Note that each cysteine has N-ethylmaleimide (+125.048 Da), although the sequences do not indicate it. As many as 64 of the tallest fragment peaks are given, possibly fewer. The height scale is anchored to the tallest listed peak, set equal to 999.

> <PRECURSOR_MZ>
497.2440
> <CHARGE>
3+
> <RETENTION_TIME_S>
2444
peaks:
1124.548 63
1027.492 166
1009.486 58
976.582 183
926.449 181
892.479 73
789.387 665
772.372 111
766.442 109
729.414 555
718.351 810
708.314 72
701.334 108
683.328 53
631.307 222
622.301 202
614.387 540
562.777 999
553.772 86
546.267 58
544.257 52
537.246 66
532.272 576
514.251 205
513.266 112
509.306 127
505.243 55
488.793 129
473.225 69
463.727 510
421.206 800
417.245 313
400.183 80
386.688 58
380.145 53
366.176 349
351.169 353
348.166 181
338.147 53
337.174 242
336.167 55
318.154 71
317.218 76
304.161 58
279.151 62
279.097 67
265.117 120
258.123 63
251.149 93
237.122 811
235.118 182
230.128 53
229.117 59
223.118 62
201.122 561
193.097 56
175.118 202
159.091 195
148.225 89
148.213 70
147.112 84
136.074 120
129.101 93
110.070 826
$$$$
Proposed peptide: DIHPTHAWDIER - almost certain, 99%
Share of listed intensity explained: 71%
Bonds covered: 10 of 11
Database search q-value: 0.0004
Order not fixed by the main ion series: D1-I2
Identified fragments:
imm H	110.07
imm W	159.09
y1	175.12
a2	201.12
b2	229.12
internal HP	235.12
internal IH	251.15
y4-NH3++	258.12
y2	304.16
internal HPT-H2O	318.15
internal HPT	336.17
b3-H2O	348.17
b6++	351.17
b3	366.18
b7++	386.69
y3	417.25
y10+++	421.21
y7++	463.73
internal HPTH	473.23
y8-H2O++	505.24
y8++	514.25
y4	532.27
b9++	537.25
b5-H2O	546.27
y9-H2O++	553.77
y9++	562.78
y10-H2O++	622.30
y10++	631.31
b6-H2O	683.33
b6	701.33
internal PTHAWD	708.31
y5	718.35
b7	772.37
y6	789.39
y7	926.45
y8-H2O	1009.49
y8	1027.49
y9	1124.55

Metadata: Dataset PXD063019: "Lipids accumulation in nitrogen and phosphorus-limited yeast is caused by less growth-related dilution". Organisms in this study: Yarrowia lipolytica and Rhodotorula toruloides. Conditions of this sample: strain: IFO0880; material: cells; method: label-free data-dependent acquisition, Orbitrap Fusion Lumos. Digestion of the proteins employed trypsin. The data were collected using HCD fragmentation.